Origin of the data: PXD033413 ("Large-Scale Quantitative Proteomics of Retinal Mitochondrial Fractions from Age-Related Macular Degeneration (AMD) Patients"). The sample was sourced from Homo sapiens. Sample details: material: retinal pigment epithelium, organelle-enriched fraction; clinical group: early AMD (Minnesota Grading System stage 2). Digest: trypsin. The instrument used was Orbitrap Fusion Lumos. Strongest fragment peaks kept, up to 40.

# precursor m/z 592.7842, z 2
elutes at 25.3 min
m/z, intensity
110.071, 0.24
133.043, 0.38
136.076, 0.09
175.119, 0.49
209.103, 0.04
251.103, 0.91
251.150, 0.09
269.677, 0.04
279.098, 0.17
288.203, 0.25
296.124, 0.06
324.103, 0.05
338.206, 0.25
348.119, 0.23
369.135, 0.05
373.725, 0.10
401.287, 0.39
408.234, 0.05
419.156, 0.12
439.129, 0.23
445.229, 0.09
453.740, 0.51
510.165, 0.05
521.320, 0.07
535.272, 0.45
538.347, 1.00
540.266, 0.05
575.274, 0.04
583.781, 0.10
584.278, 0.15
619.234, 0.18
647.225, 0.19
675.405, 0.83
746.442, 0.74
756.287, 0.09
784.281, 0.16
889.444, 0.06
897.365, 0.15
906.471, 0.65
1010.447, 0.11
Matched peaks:
  538.347 y4
  251.103 a2
  675.405 y5
  746.442 y6
  906.471 y7
  453.740 y7(2+)
  175.119 y1
  535.272 y8(2+)
  401.287 y3
  133.043 immonium C(cam)
  288.203 y2
  338.206 y5(2+)
  110.071 immonium H
  439.129 b3
  647.225 b5
  619.234 a5
  279.098 b2
  784.281 b6
  897.365 b7
  584.278 parent-NH3(2+)
  1010.447 b8
  583.781 parent-H2O(2+)
  373.725 y6(2+)
  756.287 a6
  136.076 immonium Y
  251.150 HL internal
  445.229 y7-NH3(2+)
  521.320 y4-NH3
  889.444 y7-NH3
  369.135 C[Carbamidomethyl]AH internal
  324.103 YC[Carbamidomethyl] internal
  510.165 b4
  209.103 AH internal
  269.677 y4(2+)
Interpretation: DYC[Carbamidomethyl]AHHLIR (confidence 0.99)
Modified residues: carbamidomethylation on C3
Theoretical neutral mass: 1183.5557 Da
Explained intensity: 95%
Source protein: NADH dehydrogenase [ubiquinone] 1 beta subcomplex subunit 7 (NDUFB7, P17568)
Taxon: Homo sapiens